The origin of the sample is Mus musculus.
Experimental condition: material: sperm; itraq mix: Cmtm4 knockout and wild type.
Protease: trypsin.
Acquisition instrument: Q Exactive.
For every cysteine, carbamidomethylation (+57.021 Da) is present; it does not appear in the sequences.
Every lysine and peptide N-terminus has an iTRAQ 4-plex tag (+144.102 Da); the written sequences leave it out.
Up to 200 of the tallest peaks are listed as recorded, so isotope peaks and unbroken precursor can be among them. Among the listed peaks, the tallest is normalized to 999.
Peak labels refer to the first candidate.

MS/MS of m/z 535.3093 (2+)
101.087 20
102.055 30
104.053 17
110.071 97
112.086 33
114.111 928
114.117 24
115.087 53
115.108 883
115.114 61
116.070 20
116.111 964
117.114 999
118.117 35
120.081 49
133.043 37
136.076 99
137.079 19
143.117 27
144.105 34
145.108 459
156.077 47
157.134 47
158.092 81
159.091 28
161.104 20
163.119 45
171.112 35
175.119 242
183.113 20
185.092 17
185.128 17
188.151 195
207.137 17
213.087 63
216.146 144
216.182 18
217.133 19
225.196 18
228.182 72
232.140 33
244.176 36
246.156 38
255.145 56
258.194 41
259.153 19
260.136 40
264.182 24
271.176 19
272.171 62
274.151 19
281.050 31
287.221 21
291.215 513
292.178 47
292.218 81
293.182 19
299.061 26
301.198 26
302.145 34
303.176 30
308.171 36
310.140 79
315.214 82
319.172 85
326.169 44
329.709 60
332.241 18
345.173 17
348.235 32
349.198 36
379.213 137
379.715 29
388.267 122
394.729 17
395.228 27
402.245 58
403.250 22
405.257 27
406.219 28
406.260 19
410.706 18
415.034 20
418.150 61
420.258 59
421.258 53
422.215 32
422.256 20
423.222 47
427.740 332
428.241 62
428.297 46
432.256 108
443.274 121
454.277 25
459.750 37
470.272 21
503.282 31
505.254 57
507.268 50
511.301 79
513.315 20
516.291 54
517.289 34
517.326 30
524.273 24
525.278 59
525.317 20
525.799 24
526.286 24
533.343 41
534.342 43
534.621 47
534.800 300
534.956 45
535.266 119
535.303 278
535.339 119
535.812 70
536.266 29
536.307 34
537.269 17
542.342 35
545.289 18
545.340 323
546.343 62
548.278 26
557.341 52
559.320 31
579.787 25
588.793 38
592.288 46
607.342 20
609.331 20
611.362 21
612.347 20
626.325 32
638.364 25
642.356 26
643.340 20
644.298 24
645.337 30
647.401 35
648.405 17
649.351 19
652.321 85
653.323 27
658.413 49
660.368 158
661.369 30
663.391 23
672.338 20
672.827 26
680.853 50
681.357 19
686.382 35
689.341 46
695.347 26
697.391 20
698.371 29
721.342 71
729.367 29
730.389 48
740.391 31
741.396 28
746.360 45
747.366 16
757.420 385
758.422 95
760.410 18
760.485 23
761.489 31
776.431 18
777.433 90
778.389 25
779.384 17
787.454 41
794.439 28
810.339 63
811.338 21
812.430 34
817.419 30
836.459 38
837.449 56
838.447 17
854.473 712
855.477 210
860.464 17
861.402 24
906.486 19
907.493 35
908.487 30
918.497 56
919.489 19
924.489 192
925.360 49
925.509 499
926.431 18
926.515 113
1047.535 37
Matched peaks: 175.119 -> y1, 232.140 -> y2, 319.172 -> y3, 432.256 -> y4, 545.340 -> y5, 660.368 -> y6, 757.420 -> y7, 379.213 -> y7²⁺, 854.473 -> y8, 427.740 -> y8²⁺, 216.146 -> b1, 525.278 -> b4, 638.364 -> b5, 158.092 -> y1-NH3, 302.145 -> y3-NH3, 642.356 -> y6-H2O, 643.340 -> y6-NH3, 740.391 -> y7-NH3, 836.459 -> y8-H2O, 837.449 -> y8-NH3, 507.268 -> b4-H2O, 188.151 -> a1, 310.140 -> int(PPD), 326.169 -> int(PDI), 423.222 -> int(PPDI), 526.286 -> int(PDIIS), 536.307 -> int(PPDII), 112.086 -> imm. R-NH3, 145.108 -> cleaved tag, 114.111 -> reporter ion, 114.117 -> reporter ion, 115.108 -> reporter ion, 115.114 -> reporter ion, 116.111 -> reporter ion, 117.114 -> reporter ion, 118.117 -> reporter ion 13C, 379.715 -> y7²⁺ 13C, 428.241 -> y8²⁺ 13C, 546.343 -> y5 13C, 661.369 -> y6 13C, 741.396 -> y7-NH3 13C, 758.422 -> y7 13C, 838.447 -> y8-NH3 13C, 855.477 -> y8 13C
Proposed peptides:
1. APPDIISGR (confidence 0.99)
Modified residues: only the fixed ones | Chemical formula: C44[13C]3H80N13[15N]O14 | Calculated monoisotopic mass: 1068.6049 Da | Cleavages seen: 8 of 8 | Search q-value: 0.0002 | Source protein: Mitochondrial pyruvate carrier (Gm4984, A0ABJ3HKL2) | Residues whose order the peaks leave open: none